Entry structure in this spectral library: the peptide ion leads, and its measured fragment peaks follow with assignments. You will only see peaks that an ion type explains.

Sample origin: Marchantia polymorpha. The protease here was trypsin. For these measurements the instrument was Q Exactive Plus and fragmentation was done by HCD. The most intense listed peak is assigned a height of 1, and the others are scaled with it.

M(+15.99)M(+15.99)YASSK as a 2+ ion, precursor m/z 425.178
(104.053 0.67) (Imm-M);(129.102 1.00) (y1-H2O+);
(130.086 0.41) (y1-NH3+);(136.076 0.21) (Imm-Y);
(147.112 0.59) (y1+);(216.134 0.13) (y2-H2O+);
(231.079 0.12) (b2-CH4SO+);(234.144 0.45) (y2+);
(295.077 0.19) (b2+);(321.177 0.47) (y3+);
(351.656 0.14) (y6++);(374.205 0.12) (y4-H2O+);
(392.212 0.52) (y4+);(393.176 0.49) (precursor-CH4SO++);
(555.277 0.78) (y5+);(638.313 0.15) (y6-CH4SO+);
(702.306 0.15) (y6+)
ID confidence: 99%

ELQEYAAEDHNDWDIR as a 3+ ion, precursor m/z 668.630
(101.071 0.24) (Imm-Q);(102.055 0.04) (a1+);
(110.071 0.05) (Imm-H);(136.075 0.16) (Imm-Y);
(175.119 0.20) (y1+);(215.139 1.00) (a2+);
(225.123 0.16) (b2-H2O+);(242.149 0.07) (int. LQ);
(243.134 0.05) (b2+);(258.108 0.16) (int. QE);
(288.202 0.88) (y2+);(353.181 0.24) (b3-H2O+);
(403.229 0.04) (y3+);(478.221 0.07) (y7++);
(482.222 0.08) (b4-H2O+);(535.735 0.08) (y8++);
(589.309 0.10) (y4+);(591.249 0.04) (y9-H2O++);
(600.254 0.07) (y9++);(635.774 0.20) (y10++);
(671.293 0.26) (y11++);(704.333 0.05) (y5+);
(752.824 0.22) (y12++);(808.341 0.09) (y13-H2O++);
(817.344 0.13) (y13++);(818.374 0.14) (y6+);
(872.862 0.15) (y14-NH3++);(881.367 0.04) (y14++);
(955.432 0.07) (y7+);(1070.464 0.08) (y8+);
(1199.500 0.05) (y9+)
ID confidence: 99%

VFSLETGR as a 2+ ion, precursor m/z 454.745
(102.055 0.04) (Imm-E);(120.081 0.71) (Imm-F);
(158.092 0.03) (y1-NH3+);(173.128 0.06) (int. SL-CO);
(175.118 0.11) (y1+);(183.112 0.10) (int. SL-H2O);
(201.123 0.07) (int. SL);(207.112 0.03) (int. FS-CO);
(219.149 0.61) (a2+);(232.139 0.03) (y2+);
(235.107 0.04) (int. FS);(247.144 0.16) (b2+);
(316.162 0.07) (b3-H2O+);(330.164 0.05) (int. SLE);
(333.187 0.11) (y3+);(334.176 0.04) (b3+);
(396.203 0.04) (y7-H2O++);(462.229 0.17) (y4+);
(575.314 0.15) (y5+);(644.336 0.04) (y6-H2O+);
(662.345 1.00) (y6+);(791.396 0.05) (y7-H2O+);
(809.413 0.22) (y7+)
ID confidence: 99%

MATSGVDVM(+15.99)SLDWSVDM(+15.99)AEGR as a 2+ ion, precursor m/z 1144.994
(104.053 0.16) (Imm-M);(175.119 0.24) (y1+);
(203.084 0.21) (b2+);(232.140 0.57) (y2+);
(304.131 0.17) (b3+);(361.182 0.31) (y3+);
(373.153 0.17) (b4-H2O+);(430.172 0.21) (b5-H2O+);
(432.218 0.17) (y4+);(448.188 0.15) (b5+);
(519.258 0.24) (a6+);(529.242 0.27) (b6-H2O+);
(547.254 0.19) (b6+);(579.253 0.35) (y5+);
(630.286 0.16) (y6-CH4SO+);(644.272 0.18) (b7-H2O+);
(662.277 0.31) (b7+);(694.277 0.59) (y6+);
(743.333 0.24) (b8-H2O+);(761.348 0.21) (b8+);
(793.352 0.41) (y7+);(816.381 0.20) (y8-CH4SO+);
(880.383 0.98) (y8+);(1002.462 0.16) (y9-CH4SO+);
(1066.458 0.69) (y9+);(1117.483 0.33) (y10-CH4SO+);
(1135.986 0.25) (precursor-H2O++);(1181.486 0.86) (y10+);
(1294.556 0.28) (y11+);(1317.595 0.26) (y12-CH4SO+);
(1381.604 1.00) (y12+);(1464.647 0.46) (y13-CH4SO+);
(1528.640 0.68) (y13+);(1678.743 0.45) (y15-CH4SO+);
(1742.732 0.51) (y15+)
ID confidence: 99%